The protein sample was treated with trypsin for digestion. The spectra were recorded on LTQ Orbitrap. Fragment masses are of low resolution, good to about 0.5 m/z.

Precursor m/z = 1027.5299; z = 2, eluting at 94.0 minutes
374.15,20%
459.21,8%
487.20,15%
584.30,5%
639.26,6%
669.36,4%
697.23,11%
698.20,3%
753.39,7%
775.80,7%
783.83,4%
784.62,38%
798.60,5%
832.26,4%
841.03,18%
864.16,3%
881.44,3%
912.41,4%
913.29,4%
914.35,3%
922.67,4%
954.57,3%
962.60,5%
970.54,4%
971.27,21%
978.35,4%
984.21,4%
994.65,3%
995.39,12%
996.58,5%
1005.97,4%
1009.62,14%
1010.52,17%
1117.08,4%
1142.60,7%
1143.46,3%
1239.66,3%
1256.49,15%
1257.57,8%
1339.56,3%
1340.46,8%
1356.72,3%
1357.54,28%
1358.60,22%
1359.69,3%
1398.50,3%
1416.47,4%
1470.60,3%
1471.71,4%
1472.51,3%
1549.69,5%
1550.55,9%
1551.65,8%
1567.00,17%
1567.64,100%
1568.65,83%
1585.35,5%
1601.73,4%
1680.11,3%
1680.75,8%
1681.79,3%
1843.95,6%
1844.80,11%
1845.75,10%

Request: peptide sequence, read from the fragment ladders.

A precursor at m/z 1027.5299 with charge 2+ means a neutral mass of 2053.045 Da.

y ladder, read from the C-terminal end, beginning with water plus a proton (19.018):
y? 639.26: +620.24 = a stretch of undetermined residues
y? 753.39: +114.13 = N
y? 881.44: +128.05 = K/Q
y? 995.39: +113.95 = N
y? 1256.49: +261.10 = perhaps C(+57.02) + T, or F + N, or M(+15.99) + N (order unknown)
y? 1357.54: +101.05 = T
y? 1470.60: +113.06 = L/I
y? 1567.64: +97.04 = P
y? 1680.75: +113.11 = L/I
y? 1843.95: +163.20 = Y
What is left from the last y ion to MH+: 210.10 = perhaps L/I + P (order unknown)

b-ion ladder, read starting at the N-terminus, from a single proton (1.007):
b? 374.15: +373.14 = a stretch of undetermined residues
b? 487.20: +113.05 = L/I
b? 584.30: +97.10 = P
b? 697.23: +112.93 = L/I
b? 912.41: +215.18 = perhaps K/Q + S, or N + T (order unknown)
b? 1601.73: +689.32 = a stretch of undetermined residues
b? 1844.80: +243.07 = perhaps D + K/Q, or E + N, or G + W, or R + S (order unknown)
Step from the final b ion to the whole peptide (MH+ - H2O): 191.24 = a stretch of undetermined residues

From b 912.41, y 1256.49 and the neutral mass: 113.84 = N
From b 912.41, y 995.39 and the neutral mass: 147.26 = F
From b 1601.73, y 639.26 and the neutral mass: 185.93 = W

Reading, N- to C-terminus: <gap 210.10>YLPLTNFN(K/Q)NW<gap 243.07><gap 191.24> (unresolved stretches are given as masses). Any L could be I.

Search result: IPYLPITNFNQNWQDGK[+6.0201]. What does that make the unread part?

The gap of 210.10 is IP, calculated 210.137.
The gap of 243.07 is QD, calculated 243.086.
The gap of 191.24 is GK[+6.0201], calculated 191.137.
Its calculated mass is 2053.036 Da, and the precursor gives 2053.045.

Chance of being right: 0.99
What each peak is:
b3 374.15
a4 459.21
b4 487.20
b5 584.30
y5 639.26
a6 669.36
b6 697.23
b6 iso1 698.20
y6 753.39
y13 2+ 784.62
y14 2+ 841.03
y7 881.44
b8 912.41
y16 2+ 971.27
y8-NH3 978.35
y8 995.39
y8 iso1 996.58
y10 1256.49
y10 iso1 1257.57
y11-H2O 1339.56
y11-NH3 1340.46
y11 1357.54
y11 iso1 1358.60
y12 1470.60
y12 iso1 1471.71
y13-H2O 1549.69
y13 1567.64
y13 iso1 1568.65
b13 1601.73
y14 1680.75
y14 iso1 1681.79
y15 1843.95
b15 1844.80
b15 iso1 1845.75